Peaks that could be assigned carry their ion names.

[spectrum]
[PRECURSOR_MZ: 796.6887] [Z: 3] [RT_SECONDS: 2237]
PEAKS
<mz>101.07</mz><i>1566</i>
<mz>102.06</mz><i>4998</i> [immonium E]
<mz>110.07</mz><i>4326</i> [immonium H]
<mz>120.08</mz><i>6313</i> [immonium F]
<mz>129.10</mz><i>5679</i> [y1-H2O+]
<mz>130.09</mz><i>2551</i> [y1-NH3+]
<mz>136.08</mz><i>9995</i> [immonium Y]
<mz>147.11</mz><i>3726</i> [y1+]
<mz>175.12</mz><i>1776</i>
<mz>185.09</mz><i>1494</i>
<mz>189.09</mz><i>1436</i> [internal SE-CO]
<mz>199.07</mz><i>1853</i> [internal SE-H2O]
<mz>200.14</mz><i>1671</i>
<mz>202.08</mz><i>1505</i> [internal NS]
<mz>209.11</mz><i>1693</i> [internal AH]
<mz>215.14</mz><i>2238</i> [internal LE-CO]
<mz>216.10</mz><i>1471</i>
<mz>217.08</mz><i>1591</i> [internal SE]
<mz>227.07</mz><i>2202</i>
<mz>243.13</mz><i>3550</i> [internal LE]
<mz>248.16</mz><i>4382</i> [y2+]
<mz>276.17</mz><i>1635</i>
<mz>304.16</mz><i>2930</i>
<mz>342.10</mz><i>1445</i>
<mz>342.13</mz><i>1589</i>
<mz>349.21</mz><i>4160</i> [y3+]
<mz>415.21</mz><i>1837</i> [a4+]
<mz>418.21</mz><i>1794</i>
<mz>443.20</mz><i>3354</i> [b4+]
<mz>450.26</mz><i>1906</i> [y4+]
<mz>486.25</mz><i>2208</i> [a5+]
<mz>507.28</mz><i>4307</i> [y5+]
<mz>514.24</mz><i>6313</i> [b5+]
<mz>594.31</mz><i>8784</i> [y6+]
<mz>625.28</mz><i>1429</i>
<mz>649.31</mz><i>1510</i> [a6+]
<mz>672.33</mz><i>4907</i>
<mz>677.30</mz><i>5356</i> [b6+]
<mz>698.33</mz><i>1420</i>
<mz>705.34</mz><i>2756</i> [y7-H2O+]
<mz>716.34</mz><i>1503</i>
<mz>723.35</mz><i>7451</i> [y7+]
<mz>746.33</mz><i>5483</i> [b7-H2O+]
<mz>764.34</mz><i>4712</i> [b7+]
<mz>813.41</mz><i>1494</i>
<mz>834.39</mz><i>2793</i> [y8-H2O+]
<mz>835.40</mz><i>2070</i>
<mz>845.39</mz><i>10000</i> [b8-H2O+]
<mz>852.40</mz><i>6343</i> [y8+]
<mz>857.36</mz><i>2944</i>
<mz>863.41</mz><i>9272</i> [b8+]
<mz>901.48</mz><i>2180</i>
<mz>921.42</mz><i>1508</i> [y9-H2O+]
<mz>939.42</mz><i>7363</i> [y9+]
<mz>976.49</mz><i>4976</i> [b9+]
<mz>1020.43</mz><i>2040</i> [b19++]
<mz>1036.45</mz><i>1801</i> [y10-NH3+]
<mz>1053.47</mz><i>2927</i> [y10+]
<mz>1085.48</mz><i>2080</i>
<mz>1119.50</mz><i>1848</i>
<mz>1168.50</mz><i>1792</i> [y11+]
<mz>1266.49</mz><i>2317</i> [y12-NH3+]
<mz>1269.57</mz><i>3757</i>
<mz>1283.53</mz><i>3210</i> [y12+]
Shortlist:
* FSAHAYSVLEDDNSEESGTTTK (99%)
Modified residues: none
Molecular formula: C100H150N26O42
Calculated mass: 2387.0401 Da
Intensity explained: 79%
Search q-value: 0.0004
Protein: Signal recognition particle subunit SRP68 (Srp68, Q9VSS2)
Residues: 496-517
Organism: Drosophila melanogaster

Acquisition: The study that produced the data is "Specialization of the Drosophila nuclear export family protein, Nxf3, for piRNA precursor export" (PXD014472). organism=Drosophila melanogaster. The sample: strain: w1118; material: ovary; genotype: wild type (control); time: 3-5 days old; treatment: Nxf3 immunoprecipitation; extract: anti-Nxf3 immunoprecipitate, on-bead trypsin digest. Digest: trypsin. Setup: Q Exactive HF, HCD.